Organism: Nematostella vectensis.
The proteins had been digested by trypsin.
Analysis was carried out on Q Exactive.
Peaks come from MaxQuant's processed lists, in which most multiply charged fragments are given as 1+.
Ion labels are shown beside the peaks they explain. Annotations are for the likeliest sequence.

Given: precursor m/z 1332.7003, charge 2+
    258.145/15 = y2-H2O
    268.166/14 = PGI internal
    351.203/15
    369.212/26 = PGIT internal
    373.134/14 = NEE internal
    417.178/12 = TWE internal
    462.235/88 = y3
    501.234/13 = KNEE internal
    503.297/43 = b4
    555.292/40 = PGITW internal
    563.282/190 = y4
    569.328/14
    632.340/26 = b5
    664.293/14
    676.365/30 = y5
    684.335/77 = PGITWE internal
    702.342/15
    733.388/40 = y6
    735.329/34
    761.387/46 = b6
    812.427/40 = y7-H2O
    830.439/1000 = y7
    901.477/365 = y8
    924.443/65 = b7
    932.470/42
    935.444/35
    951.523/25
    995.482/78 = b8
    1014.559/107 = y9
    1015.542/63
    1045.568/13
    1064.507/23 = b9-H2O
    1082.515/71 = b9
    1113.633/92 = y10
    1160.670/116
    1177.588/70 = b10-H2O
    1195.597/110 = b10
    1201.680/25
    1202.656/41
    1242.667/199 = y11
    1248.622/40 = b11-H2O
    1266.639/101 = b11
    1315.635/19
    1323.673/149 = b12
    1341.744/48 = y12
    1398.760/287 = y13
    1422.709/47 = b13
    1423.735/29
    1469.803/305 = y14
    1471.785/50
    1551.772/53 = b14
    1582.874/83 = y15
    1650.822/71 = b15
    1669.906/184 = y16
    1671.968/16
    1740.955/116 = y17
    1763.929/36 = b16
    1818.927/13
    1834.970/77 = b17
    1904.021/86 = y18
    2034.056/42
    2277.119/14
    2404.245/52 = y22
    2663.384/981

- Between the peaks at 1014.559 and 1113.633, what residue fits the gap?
  Subtraction gives 99.074, which matches the residue mass of valine (V) (99.068).

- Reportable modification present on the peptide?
  The answer is no.

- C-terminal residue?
  K (lysine).

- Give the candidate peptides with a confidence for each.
  IFKNEEYASIAGVEVLAPGITWEK - almost certain

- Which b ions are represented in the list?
  b4, b5, b6, b7, b8, b9, b10, b11, b12, b13, b14, b15, b16 and b17.

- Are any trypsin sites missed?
  1, on the C-terminal side of K3.